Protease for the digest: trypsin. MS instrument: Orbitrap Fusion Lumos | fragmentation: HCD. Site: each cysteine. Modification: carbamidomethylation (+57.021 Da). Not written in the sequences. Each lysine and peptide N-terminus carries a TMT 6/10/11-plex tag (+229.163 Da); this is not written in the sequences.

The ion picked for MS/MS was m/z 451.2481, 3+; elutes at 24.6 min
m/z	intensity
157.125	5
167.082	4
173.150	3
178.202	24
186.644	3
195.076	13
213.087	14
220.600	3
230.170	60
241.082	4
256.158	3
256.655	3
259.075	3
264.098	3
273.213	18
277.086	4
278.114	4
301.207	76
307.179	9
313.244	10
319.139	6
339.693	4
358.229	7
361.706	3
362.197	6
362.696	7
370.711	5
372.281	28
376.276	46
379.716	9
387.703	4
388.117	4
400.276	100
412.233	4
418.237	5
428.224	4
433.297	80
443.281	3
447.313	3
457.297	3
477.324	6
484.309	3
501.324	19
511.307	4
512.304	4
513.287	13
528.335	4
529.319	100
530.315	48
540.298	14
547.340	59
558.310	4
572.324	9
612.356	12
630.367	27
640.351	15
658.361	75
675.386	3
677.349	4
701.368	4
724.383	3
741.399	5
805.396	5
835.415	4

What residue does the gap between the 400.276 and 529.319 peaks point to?
Gap: 129.043 | Match: glutamate (E) | Residue mass: 129.043

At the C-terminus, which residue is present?
K, lysine.

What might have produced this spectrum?
AVEEM(+15.99)NGK, 99%

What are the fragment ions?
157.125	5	unassigned
167.082	4	unassigned
173.150	3	unassigned
178.202	24	unassigned
186.644	3	unassigned
195.076	13	unassigned
213.087	14	unassigned
220.600	3	unassigned
230.170	60	whole tag
241.082	4	unassigned
256.158	3	unassigned
256.655	3	unassigned
259.075	3	internal EM(+15.99)-H2O
264.098	3	unassigned
273.213	18	a1
277.086	4	internal EM(+15.99)
278.114	4	unassigned
301.207	76	b1
307.179	9	unassigned
313.244	10	unassigned
319.139	6	unassigned
339.693	4	unassigned
358.229	7	unassigned
361.706	3	unassigned
362.197	6	unassigned
362.696	7	unassigned
370.711	5	unassigned
372.281	28	a2
376.276	46	y1
379.716	9	unassigned
387.703	4	unassigned
388.117	4	unassigned
400.276	100	b2
412.233	4	unassigned
418.237	5	unassigned
428.224	4	unassigned
433.297	80	y2
443.281	3	unassigned
447.313	3	unassigned
457.297	3	unassigned
477.324	6	unassigned
484.309	3	unassigned
501.324	19	a3
511.307	4	b3-H2O
512.304	4	unassigned
513.287	13	unassigned
528.335	4	unassigned
529.319	100	b3
530.315	48	y3-NH3
540.298	14	unassigned
547.340	59	y3
558.310	4	unassigned
572.324	9	unassigned
612.356	12	unassigned
630.367	27	a4
640.351	15	b4-H2O
658.361	75	b4
675.386	3	unassigned
677.349	4	y4-NH3
701.368	4	unassigned
724.383	3	unassigned
741.399	5	b5-CH4SO
805.396	5	b5
835.415	4	unassigned

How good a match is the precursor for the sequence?
Calculated m/z 451.2479 implies an error of +0.4 ppm.

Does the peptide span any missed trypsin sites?
No site was missed.